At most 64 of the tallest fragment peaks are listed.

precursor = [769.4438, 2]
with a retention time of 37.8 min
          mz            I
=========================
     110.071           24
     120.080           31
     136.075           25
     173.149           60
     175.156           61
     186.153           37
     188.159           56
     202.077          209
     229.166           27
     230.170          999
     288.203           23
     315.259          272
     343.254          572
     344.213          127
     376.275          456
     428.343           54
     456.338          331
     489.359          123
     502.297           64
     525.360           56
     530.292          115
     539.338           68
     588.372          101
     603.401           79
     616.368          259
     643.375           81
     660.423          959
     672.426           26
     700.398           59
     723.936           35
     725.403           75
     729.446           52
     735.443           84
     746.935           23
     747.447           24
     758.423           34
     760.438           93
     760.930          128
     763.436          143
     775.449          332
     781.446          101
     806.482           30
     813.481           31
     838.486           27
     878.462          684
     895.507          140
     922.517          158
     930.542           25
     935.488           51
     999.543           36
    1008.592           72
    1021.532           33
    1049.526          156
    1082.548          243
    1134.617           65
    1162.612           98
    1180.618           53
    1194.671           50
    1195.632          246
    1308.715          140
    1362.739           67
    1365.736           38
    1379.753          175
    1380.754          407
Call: [TMT6plex]-NWLGLGEYK[TMT6plex] (confidence 0.99)
Mods: a TMT 6/10/11-plex tag on the N-terminus and a TMT 6/10/11-plex tag on K9 | Elemental formula: C67[13C]8H114N14[15N]2O18 | Precursor mass error: +1.6 ppm | Intensity explained: 30% | Backbone bonds with an ion: 7 of 8 | Observed mass: 1536.873 Da
Ions assigned:
376.28 y1+
539.34 y2+
725.40 y4+
838.49 y5+
895.51 y6+
1008.59 y7+
1194.67 y8+
344.21 b1+
530.29 b2+
643.38 b3+
700.40 b4+
813.48 b5+
999.54 b7+
1162.61 b8+
502.30 a2+
1134.62 a8+
760.44 precursor-H2O++
760.93 precursor-NH3++
136.08 immonium Y
230.17 tag ion

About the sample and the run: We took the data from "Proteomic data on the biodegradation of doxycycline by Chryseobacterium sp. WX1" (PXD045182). The sample comes from Chryseobacterium sp. P567. Protein digestion was performed with trypsin. Which instrument and fragmentation? Orbitrap Exploris 480 and HCD.